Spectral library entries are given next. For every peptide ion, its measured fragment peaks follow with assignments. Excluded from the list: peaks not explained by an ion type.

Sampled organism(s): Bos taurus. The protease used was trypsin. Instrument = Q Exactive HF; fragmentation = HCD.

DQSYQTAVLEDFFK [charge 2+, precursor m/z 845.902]
147.113; 31 <y1>
226.082; 26 <b2-H2O>
227.065; 26 <b2-NH3>
244.093; 100 <b2>
294.180; 21 <y2>
313.115; 66 <b3-H2O>
331.125; 48 <b3>
441.252; 19 <y3>
556.275; 20 <y4>
685.320; 23 <y5>
798.393; 40 <y6>
897.468; 26 <y7>
968.494; 30 <y8>
1069.550; 57 <y9>
1180.583; 20 <y10-NH3>
1197.608; 27 <y10>
1360.683; 16 <y11>
1447.707; 40 <y12>
Posterior probability: 99%

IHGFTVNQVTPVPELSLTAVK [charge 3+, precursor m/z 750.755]
143.118; 27 <internal AV-CO>
147.112; 18 <y1>
169.133; 38 <internal PV-CO>
171.114; 15 <internal AV>
197.128; 20 <internal PV>
199.107; 13 <internal TP>
201.123; 19 <y4-NH3(2+)>
214.117; 15 <internal VN>
227.102; 15 <internal PE>
243.109; 16 <internal NQ>
251.150; 30 <b2>
449.230; 13 <b8(2+)>
479.283; 23 <y9(2+)>
556.282; 17 <b5>
655.356; 30 <b6>
731.464; 22 <y7>
769.395; 18 <b7>
897.462; 49 <b8>
957.560; 100 <y9>
996.521; 21 <b9>
1097.571; 19 <b10>
1153.683; 100 <y11>
1254.716; 30 <y12>
Posterior probability: 99%

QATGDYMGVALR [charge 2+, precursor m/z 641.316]
159.077; 9 <internal TG>
172.109; 47 <a2>
175.119; 42 <y1>
182.092; 38 <b2-H2O>
183.076; 13 <b2-NH3>
200.103; 39 <b2>
274.103; 45 <internal TGD>
284.125; 20 <b3-NH3>
340.161; 10 <b4-H2O>
359.240; 50 <y3>
455.185; 25 <b5-H2O>
456.173; 58 <b5-NH3>
458.308; 12 <y4>
515.331; 98 <y5>
632.311; 34 <p-H2O(2+)>
646.372; 71 <y6>
809.433; 100 <y7>
924.454; 30 <y8>
981.476; 41 <y9>
1082.523; 80 <y10>
1153.558; 17 <y11>
Posterior probability: 99%